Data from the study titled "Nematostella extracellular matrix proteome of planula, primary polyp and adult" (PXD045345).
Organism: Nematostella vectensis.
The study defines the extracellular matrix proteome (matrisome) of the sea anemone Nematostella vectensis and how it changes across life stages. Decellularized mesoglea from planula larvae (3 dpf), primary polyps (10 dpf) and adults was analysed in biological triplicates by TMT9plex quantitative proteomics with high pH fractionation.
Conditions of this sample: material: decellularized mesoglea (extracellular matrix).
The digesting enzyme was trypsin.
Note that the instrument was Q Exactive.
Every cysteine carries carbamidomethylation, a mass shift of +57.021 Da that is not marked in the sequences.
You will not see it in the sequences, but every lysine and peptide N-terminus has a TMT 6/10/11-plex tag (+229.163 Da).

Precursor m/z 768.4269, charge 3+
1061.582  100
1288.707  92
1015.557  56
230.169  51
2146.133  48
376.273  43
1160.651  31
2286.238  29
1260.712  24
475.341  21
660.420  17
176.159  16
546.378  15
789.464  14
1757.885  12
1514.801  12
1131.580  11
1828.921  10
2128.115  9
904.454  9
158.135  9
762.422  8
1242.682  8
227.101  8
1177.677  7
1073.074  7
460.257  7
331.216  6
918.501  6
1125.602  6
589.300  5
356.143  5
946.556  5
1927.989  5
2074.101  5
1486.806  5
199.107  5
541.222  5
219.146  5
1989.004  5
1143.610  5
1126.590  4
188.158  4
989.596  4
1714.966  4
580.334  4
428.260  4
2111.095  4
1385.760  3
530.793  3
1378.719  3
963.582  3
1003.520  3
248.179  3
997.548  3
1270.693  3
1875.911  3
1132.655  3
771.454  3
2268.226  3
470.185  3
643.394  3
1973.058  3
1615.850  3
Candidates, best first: {"TEEKDVQPEENAVK": "99%"}
PTMs: only the fixed ones; Formula: C91[13C]12H170N21[15N]3O34; Calculated monoisotopic mass: 2302.2625 Da; Precursor mass error: -1.6 ppm; Explained intensity: 75%; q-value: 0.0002; From protein: Complement component C3 (NvC3-1, B9X080); Species: Nematostella vectensis; Stretches of unproven order: none
Fragment assignments:
m/z 376.273: y1+
m/z 475.341: y2+
m/z 546.378: y3+
m/z 660.420: y4+
m/z 789.464: y5+
m/z 918.501: y6+
m/z 1015.557: y7+
m/z 1143.610: y8+
m/z 1242.682: y9+
m/z 1714.966: y11+
m/z 1973.058: y13+
m/z 331.216: b1+
m/z 460.257: b2+
m/z 589.300: b3+
m/z 946.556: b4+
m/z 1061.582: b5+
m/z 1160.651: b6+
m/z 1288.707: b7+
m/z 1385.760: b8+
m/z 1514.801: b9+
m/z 1757.885: b11+
m/z 1828.921: b12+
m/z 1927.989: b13+
m/z 643.394: y4-NH3+
m/z 771.454: y5-H2O+
m/z 997.548: y7-H2O+
m/z 1125.602: y8-H2O+
m/z 1126.590: y8-NH3+
m/z 1270.693: b7-H2O+
m/z 1132.655: a6+
m/z 1260.712: a7+
m/z 1486.806: a9+
m/z 762.422: p-H2O+++
m/z 199.107: int PE-CO
m/z 227.101: int PE
m/z 356.143: int PEE
m/z 470.185: int PEEN
m/z 541.222: int PEENA
m/z 230.169: whole tag